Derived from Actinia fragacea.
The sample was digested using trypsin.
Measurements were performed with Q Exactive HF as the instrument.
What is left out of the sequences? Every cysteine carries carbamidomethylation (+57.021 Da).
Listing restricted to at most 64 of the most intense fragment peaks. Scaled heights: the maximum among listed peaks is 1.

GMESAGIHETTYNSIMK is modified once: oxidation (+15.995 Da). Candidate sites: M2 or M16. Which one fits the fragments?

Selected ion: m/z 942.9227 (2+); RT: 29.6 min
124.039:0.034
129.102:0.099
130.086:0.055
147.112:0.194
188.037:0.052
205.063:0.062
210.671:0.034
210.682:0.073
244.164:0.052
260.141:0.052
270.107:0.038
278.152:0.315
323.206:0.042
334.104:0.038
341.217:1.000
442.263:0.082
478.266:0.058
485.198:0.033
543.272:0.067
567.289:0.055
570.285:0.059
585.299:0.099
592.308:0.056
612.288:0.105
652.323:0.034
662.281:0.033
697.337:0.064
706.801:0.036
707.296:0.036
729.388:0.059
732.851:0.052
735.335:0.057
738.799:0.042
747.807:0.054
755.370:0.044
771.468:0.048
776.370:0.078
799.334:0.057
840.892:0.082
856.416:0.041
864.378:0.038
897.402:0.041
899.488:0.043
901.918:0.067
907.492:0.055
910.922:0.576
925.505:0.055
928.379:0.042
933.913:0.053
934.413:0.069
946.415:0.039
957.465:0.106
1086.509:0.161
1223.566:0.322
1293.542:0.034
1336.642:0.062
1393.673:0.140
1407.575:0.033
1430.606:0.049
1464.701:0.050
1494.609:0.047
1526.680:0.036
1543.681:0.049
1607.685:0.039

Take y2+ at 278.152, y9+ at 1086.509 and y10+ at 1223.566: this evidence fits M2 and not M16. So it is M2: GM(+15.99)ESAGIHETTYNSIMK.

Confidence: almost certain, 99%
Peak identities: 147.112 y1+ | 278.152 y2+ | 478.266 y4+ | 592.308 y5+ | 755.370 y6+ | 856.416 y7+ | 957.465 y8+ | 1086.509 y9+ | 1223.566 y10+ | 612.288 y10++ | 1336.642 y11+ | 1393.673 y12+ | 697.337 y12++ | 1464.701 y13+ | 732.851 y13++ | 776.370 y14++ | 840.892 y15++ | 205.063 b2+ | 334.104 b3+ | 662.281 b7+ | 799.334 b8+ | 928.379 b9+ | 1293.542 b12+ | 1407.575 b13+ | 1494.609 b14+ | 747.807 b14++ | 1607.685 b15+ | 129.102 y1-H2O+ | 130.086 y1-NH3+ | 260.141 y2-H2O+ | 270.107 b3-CH4SO+ | 485.198 b6-CH4SO+ | 735.335 b8-CH4SO+ | 864.378 b9-CH4SO+ | 1430.606 b14-CH4SO+ | 738.799 b14-H2O++ | 910.922 p-CH4SO++ | 933.913 p-H2O++ | 934.413 p-NH3++